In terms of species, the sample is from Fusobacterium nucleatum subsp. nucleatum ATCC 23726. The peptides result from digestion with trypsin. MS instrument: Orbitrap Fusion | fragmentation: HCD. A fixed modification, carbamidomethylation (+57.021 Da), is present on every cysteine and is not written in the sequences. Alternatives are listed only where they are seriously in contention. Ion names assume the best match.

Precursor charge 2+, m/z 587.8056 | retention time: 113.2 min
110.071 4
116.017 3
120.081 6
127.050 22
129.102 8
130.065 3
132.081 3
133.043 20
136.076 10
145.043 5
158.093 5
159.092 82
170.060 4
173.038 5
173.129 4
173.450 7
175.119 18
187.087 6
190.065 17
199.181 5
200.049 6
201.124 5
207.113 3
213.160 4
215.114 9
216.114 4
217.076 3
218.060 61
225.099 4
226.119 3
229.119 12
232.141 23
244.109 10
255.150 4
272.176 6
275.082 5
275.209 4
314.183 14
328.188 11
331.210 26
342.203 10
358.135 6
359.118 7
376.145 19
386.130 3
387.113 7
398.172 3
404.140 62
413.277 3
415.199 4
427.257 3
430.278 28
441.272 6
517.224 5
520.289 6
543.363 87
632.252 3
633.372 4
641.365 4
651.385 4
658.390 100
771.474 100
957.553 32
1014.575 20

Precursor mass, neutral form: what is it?
Mass (neutral) 1173.597 Da, computed as (m/z − 1.00728) × 2.

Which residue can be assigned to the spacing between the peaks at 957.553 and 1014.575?
The difference is 57.022, which corresponds to glycine (G), residue mass 57.021.

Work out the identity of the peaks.
- y1 +R, 175.12
- y2 +G, 232.14
- y3 +V, 331.21
- y4 +V, 430.28
- y5 +L, 543.36
- y6 +D, 658.39
- y7 +L, 771.47
- y8 +W, 957.55
- y9 +G, 1014.58
- b2 +CG, 218.06
- b3 +W, 404.14
- b4 +L, 517.22
- b5 +D, 632.25
- y1-NH3, 158.09
- y2-NH3, 215.11
- y3-NH3, 314.18
- y6-NH3, 641.37
- b2-H2O, 200.05
- b3-H2O, 386.13
- a1, 133.04
- a2, 190.07
- a3, 376.15
- int. LD-CO, 201.12
- int. LV, 213.16
- int. GW-CO, 216.11
- int. LD, 229.12
- int. GW, 244.11
- int. DLV, 328.19
- int. LDL, 342.20
- int. WLD, 415.20
- int. DLVV, 427.26
- int. LDLV, 441.27
- W immonium, 159.09

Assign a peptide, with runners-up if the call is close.
CGWLDLVVGR - 0.99

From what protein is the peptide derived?
Adenylosuccinate synthetase (purA, O68581), residues 305 to 314.